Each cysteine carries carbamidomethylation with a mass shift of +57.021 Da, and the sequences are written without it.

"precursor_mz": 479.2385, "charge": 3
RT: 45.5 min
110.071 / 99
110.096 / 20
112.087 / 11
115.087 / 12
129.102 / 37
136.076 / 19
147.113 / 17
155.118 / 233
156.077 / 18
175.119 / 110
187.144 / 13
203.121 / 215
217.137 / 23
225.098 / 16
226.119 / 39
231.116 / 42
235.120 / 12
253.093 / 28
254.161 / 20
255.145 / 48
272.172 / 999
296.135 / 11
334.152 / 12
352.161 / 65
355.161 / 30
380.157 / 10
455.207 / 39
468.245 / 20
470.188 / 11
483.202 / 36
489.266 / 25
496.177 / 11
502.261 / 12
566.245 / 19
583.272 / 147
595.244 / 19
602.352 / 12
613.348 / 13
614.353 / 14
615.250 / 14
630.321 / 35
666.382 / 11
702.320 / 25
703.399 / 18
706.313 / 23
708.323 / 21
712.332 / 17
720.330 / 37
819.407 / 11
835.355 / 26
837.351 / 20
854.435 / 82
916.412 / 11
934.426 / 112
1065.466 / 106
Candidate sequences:
1. VMVDHPQEIDPR (confidence 0.90)
Calculated monoisotopic mass: 1434.6925 Da | Mass error: +0.8 ppm | Cleavages seen: 4 of 11 | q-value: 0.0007 | Precursor neutral mass: 1434.694 Da
Annotated peaks: 175.119 (y1), 272.172 (y2), 854.435 (y7), 231.116 (b2), 254.161 (y2-H2O), 255.145 (y2-NH3), 203.121 (a2), 225.098 (internal DH-CO), 226.119 (internal PQ), 235.120 (internal HP), 253.093 (internal DH), 352.161 (internal VDH), 355.161 (internal PQE), 468.245 (internal PQEI), 483.202 (internal MVDH), 583.272 (internal PQEID), 110.071 (Imm-H), 112.087 (Imm-R-NH3)

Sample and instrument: The protease here was trypsin. MS/MS on Orbitrap Exploris 480, fragmentation by HCD.